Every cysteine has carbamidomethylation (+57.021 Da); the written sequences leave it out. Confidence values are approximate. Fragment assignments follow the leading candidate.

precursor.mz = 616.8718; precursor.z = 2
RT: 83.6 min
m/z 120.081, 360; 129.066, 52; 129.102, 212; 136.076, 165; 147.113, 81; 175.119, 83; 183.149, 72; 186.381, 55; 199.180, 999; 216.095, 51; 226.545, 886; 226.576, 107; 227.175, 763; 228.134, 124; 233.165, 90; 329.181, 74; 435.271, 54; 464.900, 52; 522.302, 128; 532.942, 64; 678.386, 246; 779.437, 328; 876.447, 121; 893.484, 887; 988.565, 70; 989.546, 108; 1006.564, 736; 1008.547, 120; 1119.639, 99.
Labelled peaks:
ion	m/z
a2	199.180
y8	893.484
b2	227.175
y9	1006.564
imm. F	120.081
y7	779.437
y6	678.386
y4	522.302
int. IN	228.134
y8-NH3	876.447
y9-NH3	989.546
y10	1119.639
y1	175.119
int. INT	329.181
y9-H2O	988.565
y3	435.271
Putative peptide: ILINTGVSLFR [99%]
Precursor mass error: +0.2 ppm
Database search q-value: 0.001
Protein: Radical SAM protein (CBS1_02430, A0ABX5QQI7)
Protein's organism: Fervidobacterium changbaicum

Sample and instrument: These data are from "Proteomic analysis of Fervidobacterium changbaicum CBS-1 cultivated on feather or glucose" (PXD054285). The sample originates from Fervidobacterium changbaicum. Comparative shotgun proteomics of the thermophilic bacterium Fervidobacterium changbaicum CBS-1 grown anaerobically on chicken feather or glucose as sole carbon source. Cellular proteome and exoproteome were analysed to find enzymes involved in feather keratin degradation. The sample: strain: CBS-1; genome: CP026721. Cleavage enzyme: trypsin. The measurements were made on Orbitrap Exploris 480.